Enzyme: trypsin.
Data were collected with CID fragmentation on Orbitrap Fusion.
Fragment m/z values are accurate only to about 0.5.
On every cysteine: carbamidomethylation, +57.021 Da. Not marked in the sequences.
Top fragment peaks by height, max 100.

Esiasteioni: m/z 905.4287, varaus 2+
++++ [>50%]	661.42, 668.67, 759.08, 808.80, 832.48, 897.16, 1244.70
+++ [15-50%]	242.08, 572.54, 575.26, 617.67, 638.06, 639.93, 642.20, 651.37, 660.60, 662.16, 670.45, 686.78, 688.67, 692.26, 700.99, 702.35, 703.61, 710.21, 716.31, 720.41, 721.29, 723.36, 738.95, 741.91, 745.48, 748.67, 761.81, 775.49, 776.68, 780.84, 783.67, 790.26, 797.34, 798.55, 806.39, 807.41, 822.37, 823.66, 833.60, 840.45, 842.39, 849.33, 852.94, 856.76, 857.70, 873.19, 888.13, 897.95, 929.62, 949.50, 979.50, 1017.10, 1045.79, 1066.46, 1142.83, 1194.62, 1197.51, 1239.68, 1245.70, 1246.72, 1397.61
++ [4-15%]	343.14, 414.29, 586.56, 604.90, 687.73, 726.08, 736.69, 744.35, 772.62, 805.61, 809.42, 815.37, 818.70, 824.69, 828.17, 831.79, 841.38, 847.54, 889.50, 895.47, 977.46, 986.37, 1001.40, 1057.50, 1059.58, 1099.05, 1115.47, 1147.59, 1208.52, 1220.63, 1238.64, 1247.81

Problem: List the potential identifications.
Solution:
#1 LQTASDESYKDPTNIQ: 99%

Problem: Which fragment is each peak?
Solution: 1194.62 (y10); 242.08 (b2 +LQ); 343.14 (b3 +T); 414.29 (b4 +A); 745.48 (b7 +SDE); 1238.64 (b11); 977.46 (b9-H2O); 1220.63 (b11-H2O); 815.37 (y7 or b8-NH3); 832.48 (b8 or b15++)

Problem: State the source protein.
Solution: Spectrin alpha chain, non-erythrocytic 1 (SPTAN1, Q13813), residues 1571 to 1586.

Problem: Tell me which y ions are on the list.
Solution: y10.

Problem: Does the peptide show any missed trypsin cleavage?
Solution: 1 missed, following K10.

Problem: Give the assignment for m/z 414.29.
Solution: m/z 414.29: b4, the first 4 residues (LQTA), charge 1+.